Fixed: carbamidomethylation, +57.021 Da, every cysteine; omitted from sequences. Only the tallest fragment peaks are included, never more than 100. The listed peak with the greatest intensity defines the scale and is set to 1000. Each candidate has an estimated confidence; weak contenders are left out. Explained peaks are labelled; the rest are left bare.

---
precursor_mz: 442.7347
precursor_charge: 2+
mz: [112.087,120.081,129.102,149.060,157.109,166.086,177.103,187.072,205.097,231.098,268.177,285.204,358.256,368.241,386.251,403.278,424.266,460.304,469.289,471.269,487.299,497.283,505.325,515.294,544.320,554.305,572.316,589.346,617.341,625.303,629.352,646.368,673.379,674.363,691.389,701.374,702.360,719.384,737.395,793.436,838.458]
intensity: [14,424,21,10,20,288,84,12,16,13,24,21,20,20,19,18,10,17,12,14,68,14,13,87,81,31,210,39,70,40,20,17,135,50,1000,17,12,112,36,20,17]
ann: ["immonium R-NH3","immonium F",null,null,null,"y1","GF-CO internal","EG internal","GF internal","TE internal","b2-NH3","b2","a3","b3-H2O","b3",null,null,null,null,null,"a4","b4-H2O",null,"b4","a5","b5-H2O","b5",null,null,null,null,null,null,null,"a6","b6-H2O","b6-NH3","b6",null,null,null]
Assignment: RKTEGFF (99%)
Precursor error: -0.4 ppm | Intensity explained: 82% | Bond coverage: 5 of 6 | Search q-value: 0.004 | From protein: WD repeat-containing protein 55 (3E324, G5EEZ4) | Organism: Caenorhabditis elegans | Cleavage: one end was not made by the enzyme | Order taken from the database: R1-K2

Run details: Sample source (organism): Caenorhabditis elegans. The proteins had been digested by chymotrypsin.